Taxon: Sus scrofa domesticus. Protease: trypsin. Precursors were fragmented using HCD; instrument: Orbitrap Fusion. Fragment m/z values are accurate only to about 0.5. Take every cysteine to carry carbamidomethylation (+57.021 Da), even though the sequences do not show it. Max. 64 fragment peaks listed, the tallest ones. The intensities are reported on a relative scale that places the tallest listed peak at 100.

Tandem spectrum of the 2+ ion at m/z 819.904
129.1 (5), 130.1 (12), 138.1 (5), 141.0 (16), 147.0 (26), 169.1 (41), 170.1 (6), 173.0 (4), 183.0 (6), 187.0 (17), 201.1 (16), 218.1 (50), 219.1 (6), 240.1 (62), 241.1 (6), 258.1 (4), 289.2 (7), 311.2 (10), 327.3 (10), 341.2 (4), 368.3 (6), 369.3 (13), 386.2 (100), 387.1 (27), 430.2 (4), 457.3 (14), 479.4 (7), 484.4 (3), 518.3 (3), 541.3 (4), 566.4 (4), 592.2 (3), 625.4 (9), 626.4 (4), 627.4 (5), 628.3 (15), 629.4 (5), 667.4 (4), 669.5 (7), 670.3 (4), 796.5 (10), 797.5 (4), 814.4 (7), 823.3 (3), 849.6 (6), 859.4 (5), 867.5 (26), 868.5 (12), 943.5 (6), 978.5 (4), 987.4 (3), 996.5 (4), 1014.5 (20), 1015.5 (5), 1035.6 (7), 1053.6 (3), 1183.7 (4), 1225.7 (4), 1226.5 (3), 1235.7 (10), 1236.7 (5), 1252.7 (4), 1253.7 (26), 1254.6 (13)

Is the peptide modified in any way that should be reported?
No, there is none to report.

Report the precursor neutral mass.
Using (m/z − 1.00728) × 2, the mass is 1637.793 Da.

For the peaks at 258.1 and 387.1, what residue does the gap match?
Delta = 129.0; match: glutamate (E) (residue mass 129.0).

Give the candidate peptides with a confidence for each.
  EAGEPTKTEAPAAPAAQ	0.99

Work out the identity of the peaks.
129.1 = y1-H2O, 130.1 = y1-NH3, 147.0 = y1, 201.1 = b2, 218.1 = y2, 240.1 = b3-H2O, 258.1 = b3, 289.2 = y3, 368.3 = y4-H2O, 369.3 = y4-NH3 or b4-H2O, 386.2 = y4, 387.1 = b4, 457.3 = y5, 625.4 = y7, 626.4 = y7 isotope, 796.5 = b8-H2O, 797.5 = b8-H2O isotope, 814.4 = b8, 943.5 = b9, 996.5 = b10-H2O, 1014.5 = b10, 1015.5 = b10 isotope, 1225.7 = a13, 1235.7 = y13-NH3 or b13-H2O, 1252.7 = y13, 1253.7 = b13, 1254.6 = b13 isotope

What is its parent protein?
Brain abundant membrane attached signal protein 1 (BASP1, A0A8D0PSH7), residues 145 to 161.